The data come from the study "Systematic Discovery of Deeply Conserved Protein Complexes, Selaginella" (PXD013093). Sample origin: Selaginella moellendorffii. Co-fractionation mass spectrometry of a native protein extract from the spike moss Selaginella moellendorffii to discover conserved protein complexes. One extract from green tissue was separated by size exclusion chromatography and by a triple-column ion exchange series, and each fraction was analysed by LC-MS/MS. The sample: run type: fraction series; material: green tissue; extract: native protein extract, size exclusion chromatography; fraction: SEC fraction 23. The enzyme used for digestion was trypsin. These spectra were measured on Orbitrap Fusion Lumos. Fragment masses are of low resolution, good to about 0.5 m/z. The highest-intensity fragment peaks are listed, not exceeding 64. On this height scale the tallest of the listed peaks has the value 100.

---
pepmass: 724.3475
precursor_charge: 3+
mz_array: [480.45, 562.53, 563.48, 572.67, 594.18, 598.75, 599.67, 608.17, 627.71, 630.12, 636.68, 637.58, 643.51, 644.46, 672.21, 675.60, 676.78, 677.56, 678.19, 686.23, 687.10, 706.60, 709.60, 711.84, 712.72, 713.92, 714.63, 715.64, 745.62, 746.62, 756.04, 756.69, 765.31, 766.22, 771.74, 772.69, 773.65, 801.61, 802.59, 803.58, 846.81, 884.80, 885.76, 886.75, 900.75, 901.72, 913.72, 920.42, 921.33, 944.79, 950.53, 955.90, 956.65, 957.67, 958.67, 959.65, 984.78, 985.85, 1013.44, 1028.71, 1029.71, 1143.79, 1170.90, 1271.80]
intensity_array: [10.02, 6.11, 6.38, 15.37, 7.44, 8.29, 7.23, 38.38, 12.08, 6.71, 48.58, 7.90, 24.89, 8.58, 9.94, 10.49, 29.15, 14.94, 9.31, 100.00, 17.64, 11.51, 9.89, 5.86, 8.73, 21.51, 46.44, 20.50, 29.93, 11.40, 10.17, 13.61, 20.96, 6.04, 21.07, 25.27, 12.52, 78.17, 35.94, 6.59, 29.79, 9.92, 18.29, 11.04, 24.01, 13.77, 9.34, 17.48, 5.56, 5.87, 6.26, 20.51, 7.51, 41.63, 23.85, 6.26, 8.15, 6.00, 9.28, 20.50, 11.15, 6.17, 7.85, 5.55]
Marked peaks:
  480.45 y4
  643.51 y5 +Y
  714.63 y6 +A
  801.61 y7 +S
  900.75 y8 +V
  957.67 y9 +G
  1143.79 y10 +W
  572.67 y10++
  630.12 y11++ +D
  713.92 y13++ +PA
  745.62 b6
  913.72 b8 +PA
  1028.71 b9 +D
  608.17 b10++ +W
  1271.80 b11 +G
  636.68 b11++
  686.23 b12++ +V
  765.31 b14++ +SA
  846.81 b15++ +Y
  920.42 b16++ +F
  955.90 b17++ +A
  1013.44 b18++ +D
  563.48 y10-H2O++
  627.71 b11-H2O++
  756.04 b14-H2O++
  644.46 y5 isotope
  715.64 y6 isotope
  746.62 b6 isotope
  802.59 y7 isotope
  901.72 y8 isotope
  958.67 y9 isotope
  1029.71 b9 isotope
Candidates, best first: {"RPENTFPADWGVSAYFADK": "firm"}
PTMs: none | Elemental formula: C100H139N25O30 | Theoretical neutral mass: 2170.0120 Da | Precursor mass error: +4.0 ppm | Explained intensity: 69% | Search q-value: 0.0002 | Protein: Aminotransferase (SELMODRAFT_177017, D8S5D5) | Location: 392-410 | Protein's organism: Selaginella moellendorffii | Stretches of unproven order: R1-F6, P7-A8